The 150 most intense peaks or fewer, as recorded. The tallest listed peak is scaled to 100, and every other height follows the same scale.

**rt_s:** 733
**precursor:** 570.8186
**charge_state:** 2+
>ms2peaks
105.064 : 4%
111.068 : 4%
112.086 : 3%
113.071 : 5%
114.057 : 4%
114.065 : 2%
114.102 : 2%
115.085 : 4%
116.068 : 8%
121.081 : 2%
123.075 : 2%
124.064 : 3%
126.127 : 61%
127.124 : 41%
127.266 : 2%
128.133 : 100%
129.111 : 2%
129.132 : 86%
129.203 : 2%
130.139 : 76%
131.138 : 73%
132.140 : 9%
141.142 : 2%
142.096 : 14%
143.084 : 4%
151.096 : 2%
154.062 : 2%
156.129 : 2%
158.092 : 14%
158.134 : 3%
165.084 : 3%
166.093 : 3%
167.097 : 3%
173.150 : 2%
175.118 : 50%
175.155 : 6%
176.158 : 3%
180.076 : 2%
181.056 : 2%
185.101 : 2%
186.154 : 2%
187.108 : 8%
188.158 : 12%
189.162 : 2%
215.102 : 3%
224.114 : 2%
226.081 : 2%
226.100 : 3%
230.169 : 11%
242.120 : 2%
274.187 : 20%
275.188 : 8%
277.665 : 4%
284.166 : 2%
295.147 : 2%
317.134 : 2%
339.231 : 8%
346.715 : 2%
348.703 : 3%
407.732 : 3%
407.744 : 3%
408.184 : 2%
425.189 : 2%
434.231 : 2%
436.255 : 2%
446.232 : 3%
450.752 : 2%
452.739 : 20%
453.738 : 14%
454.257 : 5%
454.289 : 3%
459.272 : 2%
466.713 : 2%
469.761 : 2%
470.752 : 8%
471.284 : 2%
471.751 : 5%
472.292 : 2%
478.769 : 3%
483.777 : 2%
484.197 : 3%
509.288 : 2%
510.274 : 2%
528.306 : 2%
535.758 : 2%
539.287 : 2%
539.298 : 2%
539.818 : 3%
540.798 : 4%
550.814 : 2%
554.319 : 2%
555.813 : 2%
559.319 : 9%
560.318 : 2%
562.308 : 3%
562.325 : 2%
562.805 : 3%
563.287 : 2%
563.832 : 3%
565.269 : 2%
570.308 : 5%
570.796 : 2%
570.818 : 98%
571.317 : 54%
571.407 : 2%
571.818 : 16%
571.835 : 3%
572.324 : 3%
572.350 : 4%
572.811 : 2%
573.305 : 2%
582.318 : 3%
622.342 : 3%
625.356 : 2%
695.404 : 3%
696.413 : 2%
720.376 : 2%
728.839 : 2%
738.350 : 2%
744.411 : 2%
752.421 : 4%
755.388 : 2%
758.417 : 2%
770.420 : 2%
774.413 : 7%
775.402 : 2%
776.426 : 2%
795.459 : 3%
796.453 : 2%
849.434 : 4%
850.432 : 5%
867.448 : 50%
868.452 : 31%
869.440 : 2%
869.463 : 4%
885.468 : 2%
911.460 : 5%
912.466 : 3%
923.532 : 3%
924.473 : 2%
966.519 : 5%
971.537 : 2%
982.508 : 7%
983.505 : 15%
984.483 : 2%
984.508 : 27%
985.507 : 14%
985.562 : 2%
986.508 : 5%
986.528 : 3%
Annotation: 112.086 Imm-R-NH3 | 126.127 reporter ion | 127.124 reporter ion | 128.133 reporter ion | 129.132 reporter ion | 130.139 reporter ion | 131.138 reporter ion | 132.140 reporter ion isotope | 158.092 y1-NH3 | 175.118 y1 | 230.169 intact tag | 274.187 y2 | 275.188 y2 isotope | 339.231 a1 | 434.231 b6^2 | 436.255 b2-H2O | 446.232 y4 | 454.257 b2 | 554.319 a3 | 559.319 y5 | 560.318 y5 isotope | 562.308 p-NH3^2 | 562.805 p-NH3^2 isotope | 570.818 p^2 | 571.317 p^2 isotope | 571.818 p^2 2nd isotope | 572.324 p^2 3rd isotope | 582.318 b3 | 695.404 b4 | 696.413 b4 isotope | 752.421 b5 | 774.413 y7 | 849.434 b6-H2O | 850.432 b6-NH3 | 867.448 b6 | 868.452 b6 isotope | 869.463 b6 2nd isotope | 966.519 b7
Top hit: [+229.1629]-HSQLGDVR (confident)
PTMs: a TMT 6/10/11-plex tag on the N-terminus
Chemical formula: C45[13C]4H82N15[15N]O15
Monoisotopic mass: 1139.6250 Da
Cleavages seen: 7 of 7
Measured neutral mass: 1139.623 Da
Order not shown by the fragments: none

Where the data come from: Sample conditions: organism: Haematococcus pluvialis; material: extracellular vesicles from culture medium; treatment: high light (350 µmol/m2/s) and sodium acetate (45 mM) stress; extract: exosome protein extraction kit, tryptic peptides; method: TMT labelling, HPLC fractionation, LC-MS/MS. enzyme=trypsin.